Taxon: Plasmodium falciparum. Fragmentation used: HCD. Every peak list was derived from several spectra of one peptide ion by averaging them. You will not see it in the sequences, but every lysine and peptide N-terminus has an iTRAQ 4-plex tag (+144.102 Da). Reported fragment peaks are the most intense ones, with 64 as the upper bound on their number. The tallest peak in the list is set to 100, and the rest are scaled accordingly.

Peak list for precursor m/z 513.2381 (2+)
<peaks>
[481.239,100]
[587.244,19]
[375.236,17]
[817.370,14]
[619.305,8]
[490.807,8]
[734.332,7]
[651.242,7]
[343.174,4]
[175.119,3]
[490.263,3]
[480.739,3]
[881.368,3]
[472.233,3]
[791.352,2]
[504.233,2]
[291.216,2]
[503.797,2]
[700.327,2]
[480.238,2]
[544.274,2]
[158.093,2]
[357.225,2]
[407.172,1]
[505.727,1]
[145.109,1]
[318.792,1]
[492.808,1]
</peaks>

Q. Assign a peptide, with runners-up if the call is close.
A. M[Oxidation]DEDISR
How sure: 99%
Close rivals: n/a

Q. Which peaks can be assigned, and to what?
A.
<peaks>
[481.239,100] precursor-CH4SO^2
[587.244,19] b4-CH4SO
[375.236,17] y3
[817.370,14] ?
[619.305,8] y5
[490.807,8] ?
[734.332,7] y6
[651.242,7] b4
[343.174,4] b2-CH4SO
[175.119,3] y1
[490.263,3] y4
[480.739,3] ?
[881.368,3] ?
[472.233,3] ?
[791.352,2] ?
[504.233,2] precursor-H2O^2
[291.216,2] ?
[503.797,2] ?
[700.327,2] b5-CH4SO
[480.238,2] ?
[544.274,2] ?
[158.093,2] y1-NH3
[357.225,2] y3-H2O
[407.172,1] b2
[505.727,1] ?
[145.109,1] whole tag
[318.792,1] ?
[492.808,1] ?
</peaks>

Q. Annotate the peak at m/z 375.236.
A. The ion at m/z 375.236 is y3, corresponding to the last 3 residues (ISR), charge 1+.